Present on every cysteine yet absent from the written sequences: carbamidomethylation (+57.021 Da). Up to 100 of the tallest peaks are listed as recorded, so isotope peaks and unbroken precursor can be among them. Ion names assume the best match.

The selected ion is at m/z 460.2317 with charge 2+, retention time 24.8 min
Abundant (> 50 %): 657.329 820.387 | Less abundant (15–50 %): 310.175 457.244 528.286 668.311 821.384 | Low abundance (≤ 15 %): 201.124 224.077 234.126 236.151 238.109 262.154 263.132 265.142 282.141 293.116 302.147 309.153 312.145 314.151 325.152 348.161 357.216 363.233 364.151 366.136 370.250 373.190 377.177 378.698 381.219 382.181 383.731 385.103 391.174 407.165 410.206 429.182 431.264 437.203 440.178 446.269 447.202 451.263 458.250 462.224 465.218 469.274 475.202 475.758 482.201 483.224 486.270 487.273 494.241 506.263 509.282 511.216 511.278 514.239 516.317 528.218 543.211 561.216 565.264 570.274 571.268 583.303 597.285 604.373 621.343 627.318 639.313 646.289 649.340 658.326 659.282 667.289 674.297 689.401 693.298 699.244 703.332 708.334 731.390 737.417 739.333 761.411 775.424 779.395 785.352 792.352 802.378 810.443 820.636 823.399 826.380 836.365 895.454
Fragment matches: 310.18 is y2 +YK | 457.24 is y3 +F | 528.29 is y4 +A | 657.33 is y5 +E | 820.39 is y6 +Y | 639.31 is y5-H2O | 802.38 is y6-H2O | 364.15 is internal YEA | 511.22 is internal YEAF | 458.25 is y3 M+1 | 821.38 is y6 M+1
First choice: VYEAFYK
Certainty: 99%
Runners-up: n/a
Theoretical neutral mass: 918.4487 Da
Precursor error: +0.1 ppm
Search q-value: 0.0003
Protein match: Regulator of protease activity HflC, stomatin/prohibitin superfamily (SAMN05444388_108186, A0A1M5RKL2)
Protein's organism: Flavobacterium johnsoniae
Precursor neutral mass: 918.449 Da
Stretches of unproven order: Y6-K7

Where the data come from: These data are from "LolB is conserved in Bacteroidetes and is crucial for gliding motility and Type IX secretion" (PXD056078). The biological source of the sample is Flavobacterium johnsoniae. Enzymatic digestion was performed using trypsin. Measurements were performed with timsTOF Pro as the instrument.